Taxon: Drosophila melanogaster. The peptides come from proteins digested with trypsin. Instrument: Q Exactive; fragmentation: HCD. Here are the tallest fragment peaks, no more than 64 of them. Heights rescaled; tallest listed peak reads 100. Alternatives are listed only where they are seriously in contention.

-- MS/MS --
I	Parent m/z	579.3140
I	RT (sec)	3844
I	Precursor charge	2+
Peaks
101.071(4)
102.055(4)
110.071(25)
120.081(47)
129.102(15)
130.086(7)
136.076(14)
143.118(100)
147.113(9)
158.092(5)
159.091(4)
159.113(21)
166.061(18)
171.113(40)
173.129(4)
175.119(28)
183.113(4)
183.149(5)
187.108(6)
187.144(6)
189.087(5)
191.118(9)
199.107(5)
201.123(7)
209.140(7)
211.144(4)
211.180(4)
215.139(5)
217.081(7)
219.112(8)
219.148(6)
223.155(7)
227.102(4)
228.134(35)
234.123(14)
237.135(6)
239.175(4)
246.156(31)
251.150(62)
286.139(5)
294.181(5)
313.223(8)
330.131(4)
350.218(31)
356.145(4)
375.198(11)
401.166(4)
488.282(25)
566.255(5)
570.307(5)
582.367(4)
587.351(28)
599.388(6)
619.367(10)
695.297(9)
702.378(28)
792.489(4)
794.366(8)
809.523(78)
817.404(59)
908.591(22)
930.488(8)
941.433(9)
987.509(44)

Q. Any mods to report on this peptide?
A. No modifications to list.

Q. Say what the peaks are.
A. 143.118: a2, 817.404: y7, 987.509: y9, 171.113: b2, 228.134: b3, 246.156: y2, 587.351: y5, 702.378: y6, 175.119: y1, 488.282: y4, 375.198: y3, 930.488: y8, 286.139: int GLD, 294.181: y5²⁺, 158.092: y1-NH3, 570.307: p-H2O²⁺, 102.055: imm(E), 330.131: int DDV, 401.166: int GLDD

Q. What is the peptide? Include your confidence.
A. GLGLDDVLEAR
Est. probability: 99%

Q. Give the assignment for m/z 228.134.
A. m/z 228.134 is identified as b3, representing the first 3 residues (GLG), charge 1+.